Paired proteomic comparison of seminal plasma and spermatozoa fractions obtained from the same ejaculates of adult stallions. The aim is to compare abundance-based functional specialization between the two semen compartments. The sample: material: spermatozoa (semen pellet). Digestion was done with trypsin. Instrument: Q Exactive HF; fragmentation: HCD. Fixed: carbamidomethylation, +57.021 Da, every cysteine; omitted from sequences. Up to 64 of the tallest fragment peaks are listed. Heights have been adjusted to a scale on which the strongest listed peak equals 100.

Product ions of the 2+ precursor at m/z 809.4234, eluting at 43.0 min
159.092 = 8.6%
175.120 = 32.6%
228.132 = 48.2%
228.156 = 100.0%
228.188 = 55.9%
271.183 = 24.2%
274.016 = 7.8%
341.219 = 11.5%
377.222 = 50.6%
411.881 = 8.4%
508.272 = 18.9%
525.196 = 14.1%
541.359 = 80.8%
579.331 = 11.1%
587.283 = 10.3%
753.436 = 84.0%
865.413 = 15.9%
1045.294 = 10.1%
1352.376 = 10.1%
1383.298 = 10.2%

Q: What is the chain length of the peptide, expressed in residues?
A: Residue count: 13.

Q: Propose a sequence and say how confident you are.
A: LNIFDFDPDPLRR
Certainty: confident, 99%
Also possible: none found

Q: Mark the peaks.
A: y1 (175.120) | b2 (228.132) | b3 (341.219) | y6^2+ (377.222) | y8^2+ (508.272) | internal-FDFD (525.196) | y4 (541.359) | y6 (753.436) | b7 (865.413)